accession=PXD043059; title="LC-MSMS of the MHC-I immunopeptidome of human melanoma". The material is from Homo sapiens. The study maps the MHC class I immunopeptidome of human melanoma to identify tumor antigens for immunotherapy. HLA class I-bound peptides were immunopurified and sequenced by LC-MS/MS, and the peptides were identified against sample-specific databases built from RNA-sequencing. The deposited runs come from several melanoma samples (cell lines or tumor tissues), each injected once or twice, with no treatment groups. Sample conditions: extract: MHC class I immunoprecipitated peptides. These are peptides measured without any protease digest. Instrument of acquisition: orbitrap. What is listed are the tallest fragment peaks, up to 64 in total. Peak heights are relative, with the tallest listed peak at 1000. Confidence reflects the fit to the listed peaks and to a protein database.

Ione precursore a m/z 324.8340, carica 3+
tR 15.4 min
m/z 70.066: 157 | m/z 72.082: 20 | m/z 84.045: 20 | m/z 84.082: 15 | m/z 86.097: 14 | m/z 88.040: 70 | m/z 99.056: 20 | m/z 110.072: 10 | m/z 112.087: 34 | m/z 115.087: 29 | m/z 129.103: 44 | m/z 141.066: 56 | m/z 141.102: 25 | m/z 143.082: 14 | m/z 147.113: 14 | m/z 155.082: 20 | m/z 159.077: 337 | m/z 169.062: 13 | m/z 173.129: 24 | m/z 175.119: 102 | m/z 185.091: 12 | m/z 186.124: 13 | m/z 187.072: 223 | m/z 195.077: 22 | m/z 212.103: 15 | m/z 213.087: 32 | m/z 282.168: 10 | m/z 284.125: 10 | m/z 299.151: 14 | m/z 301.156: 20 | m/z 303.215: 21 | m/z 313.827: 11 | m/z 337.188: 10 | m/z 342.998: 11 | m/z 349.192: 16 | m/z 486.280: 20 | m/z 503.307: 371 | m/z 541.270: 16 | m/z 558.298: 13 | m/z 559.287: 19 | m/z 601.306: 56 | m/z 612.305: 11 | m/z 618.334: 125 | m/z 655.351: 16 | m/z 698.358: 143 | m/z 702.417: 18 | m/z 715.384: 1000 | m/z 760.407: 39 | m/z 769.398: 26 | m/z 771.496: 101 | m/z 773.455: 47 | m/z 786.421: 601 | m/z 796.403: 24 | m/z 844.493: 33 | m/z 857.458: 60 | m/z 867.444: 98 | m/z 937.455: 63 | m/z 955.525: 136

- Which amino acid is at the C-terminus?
  The residue is arginine (R).

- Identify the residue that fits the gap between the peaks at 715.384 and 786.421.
  The two peaks differ by 71.037; this matches alanine (A), residue mass 71.037.

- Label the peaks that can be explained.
  175.119 y1 +R, 503.307 y4 +ATR, 618.334 y5 +D, 715.384 y6 +P, 786.421 y7 +A, 857.458 y8 +A, 187.072 b2 +DA, 486.280 y4-NH3, 601.306 y5-NH3, 301.156 y5-NH3(2+), 698.358 y6-NH3, 349.192 y6-H2O(2+), 769.398 y7-NH3, 169.062 b2-H2O, 88.040 a1, 159.077 a2, 115.087 int AA-CO, 143.082 int AA, 185.091 int PD-CO, 213.087 int PD, 284.125 int APD, 541.270 int PDATR, 70.066 imm. P, 112.087 imm. R-NH3

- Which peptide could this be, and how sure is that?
  #1 DAAPDATRR: 99%

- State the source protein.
  Transport and Golgi organization protein 6 homolog (TANGO6, Q9C0B7), residues 186 to 194.